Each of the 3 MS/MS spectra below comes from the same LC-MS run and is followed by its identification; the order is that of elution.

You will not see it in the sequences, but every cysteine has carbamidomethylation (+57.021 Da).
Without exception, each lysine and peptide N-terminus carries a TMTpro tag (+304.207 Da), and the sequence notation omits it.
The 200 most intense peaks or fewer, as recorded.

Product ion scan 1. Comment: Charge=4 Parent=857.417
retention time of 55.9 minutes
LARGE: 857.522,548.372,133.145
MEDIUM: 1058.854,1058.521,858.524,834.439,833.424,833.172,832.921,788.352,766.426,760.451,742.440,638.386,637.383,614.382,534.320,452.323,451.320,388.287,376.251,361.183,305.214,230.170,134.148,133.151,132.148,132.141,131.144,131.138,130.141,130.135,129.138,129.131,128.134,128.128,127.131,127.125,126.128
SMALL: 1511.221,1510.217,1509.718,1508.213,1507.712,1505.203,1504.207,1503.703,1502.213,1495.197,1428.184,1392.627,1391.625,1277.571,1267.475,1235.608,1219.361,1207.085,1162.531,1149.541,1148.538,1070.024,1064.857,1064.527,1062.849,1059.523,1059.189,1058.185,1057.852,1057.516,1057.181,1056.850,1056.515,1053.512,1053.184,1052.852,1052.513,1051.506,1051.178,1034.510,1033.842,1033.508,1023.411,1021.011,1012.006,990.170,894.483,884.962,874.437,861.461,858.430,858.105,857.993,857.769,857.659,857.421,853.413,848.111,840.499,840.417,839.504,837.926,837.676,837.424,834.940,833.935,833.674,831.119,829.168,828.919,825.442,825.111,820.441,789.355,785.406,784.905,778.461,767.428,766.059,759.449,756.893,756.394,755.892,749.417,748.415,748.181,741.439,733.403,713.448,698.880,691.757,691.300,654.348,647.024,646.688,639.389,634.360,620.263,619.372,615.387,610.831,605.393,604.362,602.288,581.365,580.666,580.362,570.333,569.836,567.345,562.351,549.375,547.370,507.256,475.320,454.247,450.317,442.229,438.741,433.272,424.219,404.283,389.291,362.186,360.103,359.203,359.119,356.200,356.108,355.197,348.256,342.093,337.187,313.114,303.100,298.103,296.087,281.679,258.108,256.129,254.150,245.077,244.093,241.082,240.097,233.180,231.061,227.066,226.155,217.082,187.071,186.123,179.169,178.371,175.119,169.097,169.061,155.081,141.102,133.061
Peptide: AVEEQGDDQDS[Phospho]EKSKPAGSDGER (very likely); or AVEEQGDDQDSEKS[Phospho]KPAGSDGER (long shot)
The fragments leave the site open.
Modifications: phosphorylation on S11 | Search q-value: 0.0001 | From protein: Heterogeneous nuclear ribonucleoprotein U-like protein 2 (Hnrnpul2, Q00PI9) | Observed mass: 3425.639 Da
Peak annotations under the best match: tag reporter = 126.128, tag reporter = 127.125, tag reporter = 127.131, tag reporter = 128.128, tag reporter = 128.134, tag reporter = 129.131, tag reporter = 129.138, tag reporter = 130.135, tag reporter = 130.141, tag reporter = 131.138, tag reporter = 131.144, tag reporter = 132.141, tag reporter = 132.148, tag reporter = 133.145, tag reporter = 133.151, tag reporter = 134.148, y1 = 175.119, intact tag = 305.214, a1 = 348.256, int DDQ = 359.119, y3 = 361.183, y3 13C = 362.186, b1 = 376.251, b2 = 475.320, y11(3+) = 580.666, b3 = 604.362, y9(2+) = 610.831, y6 = 620.263, y10(2+) = 654.348, y7 = 691.300, b4 = 733.403, y8 = 788.352, y8 13C = 789.355, precursor-H3PO4(4+) = 832.921, precursor-H3PO4(4+) 13C = 833.172, precursor-H3PO4(4+) 13C2 = 833.424, precursor-H3PO4(4+) 13C3 = 833.674, precursor(4+) = 857.421, b5 = 861.461, b7 = 1033.508, b7 13C = 1034.510, b8 = 1148.538, b8 13C = 1149.541, b10 = 1391.625, b10 13C = 1392.627

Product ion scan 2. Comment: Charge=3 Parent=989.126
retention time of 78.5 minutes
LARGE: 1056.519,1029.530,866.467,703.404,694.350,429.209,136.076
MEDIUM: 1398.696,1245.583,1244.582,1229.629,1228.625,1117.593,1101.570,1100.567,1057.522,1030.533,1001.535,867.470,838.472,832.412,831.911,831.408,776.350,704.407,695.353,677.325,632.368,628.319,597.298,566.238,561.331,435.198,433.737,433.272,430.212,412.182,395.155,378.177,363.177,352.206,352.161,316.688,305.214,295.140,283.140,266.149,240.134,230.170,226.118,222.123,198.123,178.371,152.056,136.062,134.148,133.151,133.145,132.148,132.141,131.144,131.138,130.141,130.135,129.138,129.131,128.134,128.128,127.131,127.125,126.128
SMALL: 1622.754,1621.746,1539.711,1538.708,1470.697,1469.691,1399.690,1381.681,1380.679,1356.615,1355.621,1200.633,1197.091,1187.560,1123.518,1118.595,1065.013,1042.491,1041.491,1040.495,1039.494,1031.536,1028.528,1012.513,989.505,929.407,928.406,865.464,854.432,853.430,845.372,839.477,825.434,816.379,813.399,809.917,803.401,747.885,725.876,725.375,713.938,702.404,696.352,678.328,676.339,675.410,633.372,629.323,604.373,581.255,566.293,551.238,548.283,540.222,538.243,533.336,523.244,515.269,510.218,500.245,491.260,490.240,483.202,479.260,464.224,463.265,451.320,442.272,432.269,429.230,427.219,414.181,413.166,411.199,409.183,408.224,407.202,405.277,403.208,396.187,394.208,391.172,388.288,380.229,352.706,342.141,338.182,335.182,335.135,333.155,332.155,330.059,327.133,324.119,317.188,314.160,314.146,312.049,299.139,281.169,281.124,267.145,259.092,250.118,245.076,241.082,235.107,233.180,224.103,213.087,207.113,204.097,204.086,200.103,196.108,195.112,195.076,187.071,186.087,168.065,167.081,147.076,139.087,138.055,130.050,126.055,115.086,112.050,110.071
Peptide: QQAAYYAQTS[Phospho]PQGMPQHPPAPQGQ (very likely); or QQAAYYAQT[Phospho]SPQGMPQHPPAPQGQ (long shot)
The fragments leave the site open.
Modifications: phosphorylation on S10 | From protein: Far upstream element-binding protein 1 (Fubp1, A0A0G2JGW9) | Observed mass: 2964.356 Da
Peak annotations under the best match: imm(H) = 110.071, tag reporter = 126.128, tag reporter = 127.125, tag reporter = 127.131, tag reporter = 128.128, tag reporter = 128.134, tag reporter = 129.131, tag reporter = 129.138, tag reporter = 130.135, tag reporter = 130.141, tag reporter = 131.138, tag reporter = 131.144, tag reporter = 132.141, tag reporter = 132.148, tag reporter = 133.145, tag reporter = 133.151, tag reporter = 134.148, imm(Y) = 136.076, y1 = 147.076, y2-H2O = 186.087, y2-NH3 = 187.071, int PP = 195.112, int PQ-CO = 198.123, int QA = 200.103, y2 = 204.097, int AY-CO = 207.113, int PQ = 226.118, int AY = 235.107, int PPA = 266.149, int PQG = 283.140, int YY-CO = 299.139, intact tag = 305.214, y3-H2O = 314.146, int YY = 327.133, y3 = 332.155, int PQH = 363.177, int PAPQ = 394.208, int HPPA = 403.208, a1 = 405.277, y4-H2O = 411.199, y4-NH3 = 412.182, int PQGM = 414.181, y4 = 429.209, y4 13C = 430.212, b1 = 433.272, int PPAPQ = 491.260, y5 = 500.245, a2 = 533.336, int PPAPQG = 548.283, b2 = 561.331, y6 = 597.298, a3 = 604.373, int PQHPPA = 628.319, int PQHPPA 13C = 629.323, b3 = 632.368, b3 13C = 633.372, a4 = 675.410, y7-NH3 = 677.325, y7-NH3 13C = 678.328, y7 = 694.350, y7 13C = 695.353, y7 13C2 = 696.352, b4 = 703.404, b4 13C = 704.407, y8 = 831.408, y8 13C = 832.412, a5 = 838.472, a5 13C = 839.477, b5 = 866.467, b5 13C = 867.470, a6 = 1001.535, b6-NH3 = 1012.513, b6 = 1029.530, b6 13C = 1030.533, b6 13C2 = 1031.536, y10-NH3 = 1039.494, y10 = 1056.519, y10 13C = 1057.522, b7 = 1100.567, b7 13C = 1101.570, y11 = 1187.560, a8 = 1200.633, b8 = 1228.625, b8 13C = 1229.629, y12 = 1244.582, y12 13C = 1245.583, y13-NH3 = 1355.621, b10-H3PO4 = 1398.696, b10-H3PO4 13C = 1399.690, y14 = 1469.691, y14 13C = 1470.697, y15-H3PO4 = 1538.708, y15-H3PO4 13C = 1539.711

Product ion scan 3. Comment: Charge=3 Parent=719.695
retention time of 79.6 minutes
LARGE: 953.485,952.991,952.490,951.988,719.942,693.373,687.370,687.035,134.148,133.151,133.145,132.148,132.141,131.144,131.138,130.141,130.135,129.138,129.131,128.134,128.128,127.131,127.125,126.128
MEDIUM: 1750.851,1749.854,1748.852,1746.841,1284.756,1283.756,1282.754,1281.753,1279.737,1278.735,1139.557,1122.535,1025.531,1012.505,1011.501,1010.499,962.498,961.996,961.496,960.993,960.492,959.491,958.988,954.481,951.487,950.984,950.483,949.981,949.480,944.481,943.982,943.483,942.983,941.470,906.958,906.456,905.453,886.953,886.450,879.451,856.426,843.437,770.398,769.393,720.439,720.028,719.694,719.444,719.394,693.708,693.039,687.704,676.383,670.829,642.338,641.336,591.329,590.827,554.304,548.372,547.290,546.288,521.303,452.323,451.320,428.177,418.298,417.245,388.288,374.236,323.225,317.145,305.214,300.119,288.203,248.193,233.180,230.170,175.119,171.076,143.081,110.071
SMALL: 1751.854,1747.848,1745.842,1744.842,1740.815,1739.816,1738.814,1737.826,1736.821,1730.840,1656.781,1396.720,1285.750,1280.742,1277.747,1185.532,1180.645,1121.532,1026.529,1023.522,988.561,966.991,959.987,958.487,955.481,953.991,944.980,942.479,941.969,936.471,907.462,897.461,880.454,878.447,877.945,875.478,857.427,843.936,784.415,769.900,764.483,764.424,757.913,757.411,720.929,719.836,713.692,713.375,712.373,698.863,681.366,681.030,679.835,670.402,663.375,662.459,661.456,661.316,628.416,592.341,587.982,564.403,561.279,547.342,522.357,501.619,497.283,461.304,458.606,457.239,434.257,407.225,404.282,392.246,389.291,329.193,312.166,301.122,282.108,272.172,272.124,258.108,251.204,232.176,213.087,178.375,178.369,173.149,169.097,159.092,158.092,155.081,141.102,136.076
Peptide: S[Phospho]FAATDSKDEELR (near certain)
Modifications: phosphorylation on S1 | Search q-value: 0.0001 | From protein: Solute carrier family 66 member 2 (Slc66a2, Q80XM9) | Observed mass: 2156.063 Da
Peak annotations: tag reporter = 126.128, tag reporter = 127.125, tag reporter = 127.131, tag reporter = 128.128, tag reporter = 128.134, tag reporter = 129.131, tag reporter = 129.138, tag reporter = 130.135, tag reporter = 130.141, tag reporter = 131.138, tag reporter = 131.144, tag reporter = 132.141, tag reporter = 132.148, tag reporter = 133.145, tag reporter = 133.151, tag reporter = 134.148, y1-NH3 = 158.092, y1 = 175.119, y2 = 288.203, intact tag = 305.214, y3 = 417.245, b2-H3PO4 = 521.303, y4 = 546.288, y4 13C = 547.290, y7(2+) = 590.827, y7(2+) 13C = 591.329, b3-H3PO4 = 592.341, y5 = 661.316, b4-H3PO4 = 663.375, precursor-H3PO4(3+) = 687.035, precursor-H3PO4(3+) 13C = 687.370, precursor-H3PO4(3+) 13C2 = 687.704, y9(2+) = 698.863, precursor-H2O(3+) = 713.692, precursor(3+) = 719.694, precursor(3+) 13C = 720.028, b9-H3PO4(2+) = 757.411, b9-H3PO4(2+) 13C = 757.913, b5-H3PO4 = 764.424, y12(2+) = 843.437, y12(2+) 13C = 843.936, b6-H3PO4 = 879.451, b6-H3PO4 13C = 880.454, b11-H3PO4(2+) = 886.450, b11-H3PO4(2+) 13C = 886.953, y7 = 1180.645, y9 = 1396.720

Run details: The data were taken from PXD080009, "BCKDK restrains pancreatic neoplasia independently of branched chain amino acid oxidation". Sample from Mus musculus. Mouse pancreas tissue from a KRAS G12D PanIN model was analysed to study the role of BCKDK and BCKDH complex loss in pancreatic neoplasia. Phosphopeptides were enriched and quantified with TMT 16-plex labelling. Pancreas ground under liquid nitrogen, lysed with SDC, S-trap tryptic digestion, TMTpro 16-plex labelling, Fe-NTA phosphopeptide enrichment, nanoLC Orbitrap Fusion Lumos with FAIMS, DDA hrMS2. The digest was prepared with trypsin. Measured on Orbitrap Fusion Lumos (HCD).